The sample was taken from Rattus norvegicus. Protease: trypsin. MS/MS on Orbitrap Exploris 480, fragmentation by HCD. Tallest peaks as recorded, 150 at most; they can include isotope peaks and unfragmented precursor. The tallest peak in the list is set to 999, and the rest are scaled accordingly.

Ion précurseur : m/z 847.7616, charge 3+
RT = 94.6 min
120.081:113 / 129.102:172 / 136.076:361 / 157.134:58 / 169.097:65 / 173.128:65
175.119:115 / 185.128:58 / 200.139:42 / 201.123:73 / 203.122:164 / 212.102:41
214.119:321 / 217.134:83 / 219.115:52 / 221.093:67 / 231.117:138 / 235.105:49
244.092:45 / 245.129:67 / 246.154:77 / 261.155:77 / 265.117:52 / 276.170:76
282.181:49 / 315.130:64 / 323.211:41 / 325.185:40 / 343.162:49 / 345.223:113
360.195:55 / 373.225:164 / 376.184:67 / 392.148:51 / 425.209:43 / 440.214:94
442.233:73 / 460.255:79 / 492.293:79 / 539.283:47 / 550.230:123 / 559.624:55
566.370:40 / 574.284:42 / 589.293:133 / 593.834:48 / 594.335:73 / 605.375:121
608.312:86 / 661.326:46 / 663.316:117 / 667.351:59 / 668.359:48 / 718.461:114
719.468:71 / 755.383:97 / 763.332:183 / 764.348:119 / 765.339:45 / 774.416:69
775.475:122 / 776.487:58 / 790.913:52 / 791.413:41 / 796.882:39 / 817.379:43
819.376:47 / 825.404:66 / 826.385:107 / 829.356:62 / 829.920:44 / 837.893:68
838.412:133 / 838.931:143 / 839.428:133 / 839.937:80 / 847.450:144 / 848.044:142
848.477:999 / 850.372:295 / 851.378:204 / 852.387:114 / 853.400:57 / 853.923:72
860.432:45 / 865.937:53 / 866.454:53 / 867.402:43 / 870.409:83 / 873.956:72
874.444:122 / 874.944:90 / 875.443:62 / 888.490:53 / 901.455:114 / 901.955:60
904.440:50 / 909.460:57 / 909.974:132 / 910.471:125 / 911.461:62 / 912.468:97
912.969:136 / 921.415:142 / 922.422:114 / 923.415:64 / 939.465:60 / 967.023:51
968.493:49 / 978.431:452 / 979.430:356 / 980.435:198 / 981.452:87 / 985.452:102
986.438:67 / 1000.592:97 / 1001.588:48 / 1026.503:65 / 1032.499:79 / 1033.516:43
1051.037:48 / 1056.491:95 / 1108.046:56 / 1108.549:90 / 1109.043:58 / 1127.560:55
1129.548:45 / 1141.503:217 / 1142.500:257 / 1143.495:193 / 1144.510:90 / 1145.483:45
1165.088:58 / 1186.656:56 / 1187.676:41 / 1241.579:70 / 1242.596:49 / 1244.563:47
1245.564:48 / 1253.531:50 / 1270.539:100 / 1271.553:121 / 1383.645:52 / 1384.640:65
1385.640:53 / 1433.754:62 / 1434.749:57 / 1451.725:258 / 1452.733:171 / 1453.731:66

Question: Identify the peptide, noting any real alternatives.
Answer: VNIDFEPFKPINTSLYLC[Propionamide]DNK (probable)

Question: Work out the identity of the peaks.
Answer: 120.08 imm(F), 129.10 y1-H2O, 136.08 imm(Y), 214.12 b2, 261.16 y2, 325.19 int(PIN), 343.16 int(NID), 373.23 int(PFK), 376.18 y3, 392.15 int(DFE), 425.21 b4-NH3, 442.23 b4, 550.23 y4, 589.29 b5, 663.32 y5, 826.39 y6, 912.47 y15++, 912.97 y15++ isotope, 939.47 y7, 968.49 y16-NH3++, 1026.50 y8, 1108.05 y18++, 1108.55 y18++ isotope, 1109.04 y18++ 2nd isotope, 1127.56 y9, 1241.58 y10, 1451.73 y12, 1452.73 y12 isotope, 1453.73 y12 2nd isotope

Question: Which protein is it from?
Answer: Eukaryotic peptide chain release factor subunit 1 (Etf1, Q5U2Q7), residues 110 to 130.

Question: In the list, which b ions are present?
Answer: b2, b4 and b5.

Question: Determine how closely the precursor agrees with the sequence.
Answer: Taking 847.7613 as the calculated m/z, the error equals +0.3 ppm.

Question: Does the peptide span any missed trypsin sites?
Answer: Zero.